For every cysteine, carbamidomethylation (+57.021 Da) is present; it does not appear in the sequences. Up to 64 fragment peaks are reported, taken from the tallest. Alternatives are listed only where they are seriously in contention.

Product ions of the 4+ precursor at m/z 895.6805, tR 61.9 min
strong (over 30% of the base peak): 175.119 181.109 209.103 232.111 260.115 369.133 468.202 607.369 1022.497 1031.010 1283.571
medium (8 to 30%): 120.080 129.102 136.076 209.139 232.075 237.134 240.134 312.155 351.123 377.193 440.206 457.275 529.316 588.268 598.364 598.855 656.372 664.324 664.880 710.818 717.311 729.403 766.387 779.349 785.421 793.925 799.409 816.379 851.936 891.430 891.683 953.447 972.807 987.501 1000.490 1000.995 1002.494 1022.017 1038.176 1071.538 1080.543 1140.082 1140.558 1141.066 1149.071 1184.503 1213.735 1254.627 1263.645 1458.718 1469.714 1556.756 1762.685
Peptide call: HACVPVDFEEVHVSSNADEEDIRNAIMAIRR [99%]
PTMs: only the fixed ones | Precursor mass error: -1.8 ppm | Backbone bonds with an ion: 15 of 30 | Protein: Isocitrate dehydrogenase [NAD] subunit gamma, mitochondrial (IDH3G, P51553) | Position in protein: 79-109 | Organism: Homo sapiens
Fragment assignments: 175.119 = y1; 1213.735 = y10; 607.369 = y10++; 664.880 = y11++; 729.403 = y12++; 793.925 = y13++; 987.501 = y17++; 1031.010 = y18++; 1080.543 = y19++; 1149.071 = y20++; 766.387 = y20+++; 799.409 = y21+++; 972.807 = y25+++; 1556.756 = y27++; 1038.176 = y27+++; 209.103 = b2; 369.133 = b3; 468.202 = b4; 664.324 = b6; 779.349 = b7; 1184.503 = b10; 1283.571 = b11; 710.818 = b12++; 598.855 = y10-NH3++; 656.372 = y11-NH3++; 1022.497 = y18-NH3++; 1071.538 = y19-H2O++; 1140.558 = y20-NH3++; 1254.627 = y22-NH3++; 351.123 = b3-H2O; 181.109 = a2; 440.206 = a4; 891.430 = parent-NH3++++; 209.139 = VH-CO internal; 232.075 = AC internal; 237.134 = VH internal; 312.155 = PVD internal; 588.268 = PVDFE internal; 717.311 = PVDFEE internal; 120.080 = imm. F; 891.683 = parent-NH3++++ isotope

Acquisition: Derived from Homo sapiens. The sample: clinical group: histologically normal; time: fetal; material: ovary; extract: basic reversed-phase peptide fractionation; method: basic reversed-phase fractionation, LTQ Orbitrap Elite; fraction: 12. The proteins were cleaved with trypsin. Fragmentation was carried out by HCD.